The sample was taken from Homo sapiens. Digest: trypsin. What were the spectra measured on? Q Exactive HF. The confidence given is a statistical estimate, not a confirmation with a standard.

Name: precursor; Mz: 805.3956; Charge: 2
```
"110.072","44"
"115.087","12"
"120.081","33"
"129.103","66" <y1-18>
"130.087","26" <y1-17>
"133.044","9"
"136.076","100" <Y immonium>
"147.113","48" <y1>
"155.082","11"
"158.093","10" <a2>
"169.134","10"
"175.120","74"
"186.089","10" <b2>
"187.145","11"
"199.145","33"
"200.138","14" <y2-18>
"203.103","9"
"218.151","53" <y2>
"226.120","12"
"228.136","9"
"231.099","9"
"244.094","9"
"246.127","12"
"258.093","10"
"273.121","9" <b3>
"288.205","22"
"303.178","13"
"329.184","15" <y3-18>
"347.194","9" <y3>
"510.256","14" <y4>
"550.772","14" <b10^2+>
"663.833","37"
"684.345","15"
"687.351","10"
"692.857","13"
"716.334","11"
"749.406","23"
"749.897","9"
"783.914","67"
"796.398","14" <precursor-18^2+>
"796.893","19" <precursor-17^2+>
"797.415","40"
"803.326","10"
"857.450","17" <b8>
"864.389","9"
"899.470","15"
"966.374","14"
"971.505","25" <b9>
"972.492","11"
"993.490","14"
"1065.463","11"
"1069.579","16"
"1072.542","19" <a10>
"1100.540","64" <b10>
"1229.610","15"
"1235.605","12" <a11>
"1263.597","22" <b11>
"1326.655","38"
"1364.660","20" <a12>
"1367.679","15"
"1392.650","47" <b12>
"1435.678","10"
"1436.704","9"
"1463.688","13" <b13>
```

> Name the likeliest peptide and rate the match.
{"ANSIRDSLNEYEAK": "very high"}

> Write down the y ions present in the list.
y1, y2, y3 and y4.

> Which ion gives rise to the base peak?
m/z 136.076: Y immonium, the immonium ion of tyrosine.

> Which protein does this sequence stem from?
Laminin subunit alpha-3 (LAMA3, Q16787), residues 2021 to 2034.

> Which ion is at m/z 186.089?
For m/z 186.089, the assignment is b2: the first 2 residues (AN), charge 1+.